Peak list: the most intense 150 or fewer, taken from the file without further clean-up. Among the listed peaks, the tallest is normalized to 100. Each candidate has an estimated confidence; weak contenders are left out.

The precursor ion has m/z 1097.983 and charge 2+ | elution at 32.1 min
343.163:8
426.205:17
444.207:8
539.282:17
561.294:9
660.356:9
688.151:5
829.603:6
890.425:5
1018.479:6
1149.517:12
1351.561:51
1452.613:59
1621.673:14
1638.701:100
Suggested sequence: DNLTLWTSDMQDDVADDIK, 0.90
Formula: C92H143N23O37S | Theoretical neutral mass: 2193.9736 Da | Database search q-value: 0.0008 | Order taken from the database: D1-L3, S8-D9, A15-K19
Peak labels: b(3) (343.163), b(4)-H2O (426.205), b(4) (444.207), b(5)-H2O (539.282), y(5) (561.294), y(6) (660.356), y(8) (890.425), y(9) (1018.479), y(10) (1149.517), y(12) (1351.561), y(13) (1452.613), y(14)-NH3 (1621.673), y(14) (1638.701)

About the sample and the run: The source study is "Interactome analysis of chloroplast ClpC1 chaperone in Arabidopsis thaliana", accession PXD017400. Species: Arabidopsis thaliana. In vivo substrate trapping of the chloroplast chaperone CLPC1 in Arabidopsis thaliana. Rosette leaf extracts from plants expressing STREPII-tagged CLPC1 wild type or a Walker B trap mutant were affinity purified and analysed by gel-slice LC-MS/MS to find enriched interactors. Recorded for this sample: material: rosette leaf, StrepTactin affinity eluate. Proteins were proteolysed with trypsin. Spectrometer: Q Exactive.